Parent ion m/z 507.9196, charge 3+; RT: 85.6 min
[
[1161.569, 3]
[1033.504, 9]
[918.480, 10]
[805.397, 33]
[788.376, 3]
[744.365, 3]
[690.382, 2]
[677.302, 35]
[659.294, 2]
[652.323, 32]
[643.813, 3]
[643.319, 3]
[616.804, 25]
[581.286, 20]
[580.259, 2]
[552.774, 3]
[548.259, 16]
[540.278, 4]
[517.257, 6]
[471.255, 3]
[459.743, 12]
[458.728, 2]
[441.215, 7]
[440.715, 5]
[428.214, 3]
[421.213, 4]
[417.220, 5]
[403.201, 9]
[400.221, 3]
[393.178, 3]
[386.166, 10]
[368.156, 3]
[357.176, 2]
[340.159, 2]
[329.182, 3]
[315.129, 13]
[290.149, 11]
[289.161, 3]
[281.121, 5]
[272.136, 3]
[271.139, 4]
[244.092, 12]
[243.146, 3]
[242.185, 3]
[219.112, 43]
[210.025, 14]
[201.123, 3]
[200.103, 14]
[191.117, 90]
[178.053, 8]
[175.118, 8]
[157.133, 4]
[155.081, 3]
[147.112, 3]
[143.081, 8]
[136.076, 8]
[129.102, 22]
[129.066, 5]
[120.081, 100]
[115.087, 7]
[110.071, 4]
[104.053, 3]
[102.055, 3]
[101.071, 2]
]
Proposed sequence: AFAAGADIKEMQNR (confidence 0.99)
Elemental formula: C64H104N20O21S
Intensity explained: 80%
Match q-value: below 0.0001
Observed mass: 1520.737 Da
Labelled peaks: 120.081 [immonium F] | 191.117 [a2] | 219.112 [b2] | 677.302 [y5] | 805.397 [y6] | 652.323 [y12²⁺] | 616.804 [y11²⁺] | 581.286 [y10²⁺] | 548.259 [y4] | 200.103 [internal AAG] | 315.129 [internal AGAD] | 244.092 [internal GAD] | 459.743 [y7²⁺] | 290.149 [b3] | 918.480 [y7] | 403.201 [y6²⁺] | 1033.504 [y8] | 175.118 [y1] | 143.081 [internal AA] | 115.087 [internal AA-CO] | 517.257 [y8²⁺] | 417.220 [y3] | 129.066 [internal AG] | 271.139 [internal AAGA] | 788.376 [y6-NH3] | 1161.569 [y10] | 643.813 [y12-NH3²⁺] | 289.161 [y2] | 552.774 [y9²⁺] | 104.053 [immonium M] | 643.319 [y12-H2O²⁺] | 272.136 [b3-H2O] | 242.185 [internal IK] | 102.055 [immonium E] | 357.176 [internal GADI] | 101.071 [immonium Q] | 659.294 [y5-H2O]

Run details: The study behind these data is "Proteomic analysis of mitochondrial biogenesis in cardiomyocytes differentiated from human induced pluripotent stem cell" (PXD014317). Species in the dataset: Homo sapiens and Mus musculus. The sample: material: heart; time: adult (90 days); extract: mitochondria-enriched protein extract. Enzymatic digestion was performed using trypsin. The measurements were made on Q Exactive.